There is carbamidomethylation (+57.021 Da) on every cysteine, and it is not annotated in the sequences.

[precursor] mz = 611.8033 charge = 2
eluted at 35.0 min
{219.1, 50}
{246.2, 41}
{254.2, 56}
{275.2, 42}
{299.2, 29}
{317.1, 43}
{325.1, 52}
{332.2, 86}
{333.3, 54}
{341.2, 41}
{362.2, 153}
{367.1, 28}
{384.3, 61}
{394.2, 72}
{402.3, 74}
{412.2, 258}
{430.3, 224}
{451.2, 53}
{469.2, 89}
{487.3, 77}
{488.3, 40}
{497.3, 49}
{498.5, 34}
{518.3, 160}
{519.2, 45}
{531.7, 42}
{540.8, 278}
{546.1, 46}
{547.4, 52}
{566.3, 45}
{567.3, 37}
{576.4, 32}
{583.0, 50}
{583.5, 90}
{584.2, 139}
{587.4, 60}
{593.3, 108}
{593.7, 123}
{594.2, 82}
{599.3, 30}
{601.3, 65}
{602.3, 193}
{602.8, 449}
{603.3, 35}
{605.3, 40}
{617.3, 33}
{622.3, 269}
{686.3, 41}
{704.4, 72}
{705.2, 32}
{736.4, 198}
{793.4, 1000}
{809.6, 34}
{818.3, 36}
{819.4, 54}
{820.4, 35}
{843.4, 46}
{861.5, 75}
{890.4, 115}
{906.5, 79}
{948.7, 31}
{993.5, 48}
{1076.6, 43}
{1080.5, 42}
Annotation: y2 +QK (275.2), y3 +S (362.2), y5 +PY (622.3), y6 +N (736.4), y7 +G (793.4), y8 +L (906.5), y9 +S (993.5), y9++ (497.3), y10 +S (1080.5), y10++ (540.8), y11++ +A (576.4), b4 (317.1), b5 +L (430.3), b6 +G (487.3), b7 +N (601.3), b9 +PY (861.5), b11 +SQ (1076.6), y5-NH3 (605.3), b4-H2O (299.2), b5-H2O (412.2), b6-H2O (469.2), b7-H2O (583.5), b9-H2O (843.4), a5 (402.3), precursor-H2O++ (602.8)
Possible identities:
#1 AASSLGNPYSQK (99%)
Mods: none; Molecular formula: C52H83N15O19; Theoretical neutral mass: 1221.5990 Da; Explained intensity: 61%; Backbone bonds with an ion: 10 of 11; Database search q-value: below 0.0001; From protein: Non-specific serine/threonine protein kinase (AB1Y20_001967, A0AB34J833); Residues: 540-551

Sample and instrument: Taxonomy: Prymnesium parvum. Conditions of this sample: strain: 12B1; material: lyophilized cell pellet; extract: tryptic peptides (urea/SDS lysate). The peptides result from digestion with trypsin. Which instrument and fragmentation? Orbitrap Fusion and CID. Fragment tolerance: 0.5 m/z.